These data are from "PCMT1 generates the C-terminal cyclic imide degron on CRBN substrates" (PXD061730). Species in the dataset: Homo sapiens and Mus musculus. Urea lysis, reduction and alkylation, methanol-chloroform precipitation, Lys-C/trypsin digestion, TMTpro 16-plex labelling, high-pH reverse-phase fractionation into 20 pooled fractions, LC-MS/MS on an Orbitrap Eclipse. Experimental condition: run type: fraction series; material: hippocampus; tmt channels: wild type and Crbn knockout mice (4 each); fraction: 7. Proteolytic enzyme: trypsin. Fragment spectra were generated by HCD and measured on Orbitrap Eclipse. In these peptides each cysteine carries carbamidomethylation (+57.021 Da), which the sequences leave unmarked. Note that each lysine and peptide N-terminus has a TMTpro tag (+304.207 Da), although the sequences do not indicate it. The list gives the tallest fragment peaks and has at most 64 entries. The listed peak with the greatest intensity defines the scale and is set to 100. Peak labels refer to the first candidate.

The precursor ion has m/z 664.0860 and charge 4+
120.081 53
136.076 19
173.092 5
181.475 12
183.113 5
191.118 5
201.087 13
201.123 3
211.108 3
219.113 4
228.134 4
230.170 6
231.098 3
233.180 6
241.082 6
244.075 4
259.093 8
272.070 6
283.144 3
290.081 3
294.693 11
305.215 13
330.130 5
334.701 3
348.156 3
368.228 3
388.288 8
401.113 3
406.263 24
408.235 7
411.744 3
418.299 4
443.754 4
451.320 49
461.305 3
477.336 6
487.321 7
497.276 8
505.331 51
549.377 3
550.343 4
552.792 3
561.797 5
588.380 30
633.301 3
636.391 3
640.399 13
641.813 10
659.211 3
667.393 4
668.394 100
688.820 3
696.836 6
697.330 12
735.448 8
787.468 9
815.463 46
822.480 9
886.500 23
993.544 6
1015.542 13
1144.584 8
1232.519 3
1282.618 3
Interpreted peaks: 451.320 = y1+ +K | 588.380 = y2+ +H | 294.693 = y2++ | 735.448 = y3+ +F | 368.228 = y3++ | 822.480 = y4+ +S | 411.744 = y4++ | 993.544 = y6+ +GN | 497.276 = y6++ | 561.797 = y7++ +E | 1282.618 = y8+ +C | 641.813 = y8++ | 406.263 = b1+ +T | 505.331 = b2+ +V | 668.394 = b3+ +Y | 815.463 = b4+ +F | 886.500 = b5+ +A | 1015.542 = b6+ +E | 1144.584 = b7+ +E | 552.792 = y7-H2O++ | 633.301 = y8-NH3++ | 696.836 = y9-H2O++ | 697.330 = y9-NH3++ | 487.321 = b2-H2O+ | 477.336 = a2+ | 640.399 = a3+ | 787.468 = a4+ | 173.092 = int AE-CO | 191.118 = int FA-CO | 201.087 = int AE | 219.113 = int FA | 228.134 = int VQ | 231.098 = int EE-CO | 241.082 = int EE-H2O | 259.093 = int EE | 272.070 = int CE-H2O | 290.081 = int CE | 330.130 = int AEE | 348.156 = int FAE | 120.081 = imm(F) | 136.076 = imm(Y) | 305.215 = tag ion
Rank 1: TVYFAEEVQCEGNSFHK
Probability: 0.99
Also possible: none found
Mods: only the fixed ones
Monoisotopic mass: 2652.3139 Da
Matched intensity: 87%
Cleavages seen: 14 of 16
Order taken from the database: V8-Q9, G12-N13